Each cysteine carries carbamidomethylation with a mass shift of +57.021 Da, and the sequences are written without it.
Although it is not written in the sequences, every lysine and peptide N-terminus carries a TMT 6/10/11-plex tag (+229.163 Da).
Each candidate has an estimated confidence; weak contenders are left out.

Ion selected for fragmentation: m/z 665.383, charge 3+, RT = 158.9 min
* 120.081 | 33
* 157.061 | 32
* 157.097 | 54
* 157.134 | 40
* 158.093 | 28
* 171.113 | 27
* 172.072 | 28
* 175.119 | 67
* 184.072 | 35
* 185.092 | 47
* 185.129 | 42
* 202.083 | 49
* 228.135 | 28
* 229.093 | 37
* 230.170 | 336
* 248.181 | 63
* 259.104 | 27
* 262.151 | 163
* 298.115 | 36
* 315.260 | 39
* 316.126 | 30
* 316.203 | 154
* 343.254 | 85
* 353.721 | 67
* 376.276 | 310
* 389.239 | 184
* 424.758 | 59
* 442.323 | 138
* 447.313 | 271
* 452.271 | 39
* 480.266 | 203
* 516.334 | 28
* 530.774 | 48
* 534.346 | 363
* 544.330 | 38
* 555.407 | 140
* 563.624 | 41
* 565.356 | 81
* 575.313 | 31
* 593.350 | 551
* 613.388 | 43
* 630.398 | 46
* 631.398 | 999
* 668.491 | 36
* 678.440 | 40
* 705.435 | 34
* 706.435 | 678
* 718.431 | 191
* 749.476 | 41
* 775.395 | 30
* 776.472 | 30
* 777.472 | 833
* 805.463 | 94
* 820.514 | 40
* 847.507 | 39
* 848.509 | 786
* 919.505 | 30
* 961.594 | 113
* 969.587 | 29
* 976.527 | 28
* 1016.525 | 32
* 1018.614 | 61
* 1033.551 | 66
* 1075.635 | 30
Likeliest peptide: SYLLAALGGNSSPSAK (confidence 99%)
Mods: only the fixed ones | Formula: C83[13C]8H150N20[15N]2O27 | Cleavages seen: 14 of 15 | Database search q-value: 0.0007 | Organism: Homo sapiens | Observed mass: 1993.127 Da | Peptide ends: one end was not made by the enzyme
Explained peaks: int. SP-28 157.097 | int. LA-28 157.134 | int. LG 171.113 | int. GN 172.072 | int. NS-18 184.072 | int. SP 185.092 | int. LA 185.129 | int. NS 202.083 | int. LGG 228.135 | int. GGN 229.093 | whole tag 230.170 | int. GNS 259.104 | int. GGNS 316.126 | y4^2+ 316.203 | y1 376.276 | y2 447.313 | a2 452.271 | b2 480.266 | y3-18 516.334 | y3 534.346 | a3 565.356 | b3 593.350 | y4-18 613.388 | y4 631.398 | a4 678.440 | b4 706.435 | y5 718.431 | a5 749.476 | b5 777.472 | y6 805.463 | a6 820.514 | b6 848.509 | y7 919.505 | b7 961.594 | y8 976.527 | y9-17 1016.525 | b8 1018.614 | y9 1033.551 | b9 1075.635

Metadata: The sample was obtained from Homo sapiens. Sample conditions: material: lung tissue; clinical group: never-smoker lung adenocarcinoma without EGFR or ALK alteration; extract: tryptic peptides, high-pH reversed-phase fraction, global proteome; fraction: 7. Proteins were proteolysed with trypsin. Recorded with HCD fragmentation (instrument: Q Exactive).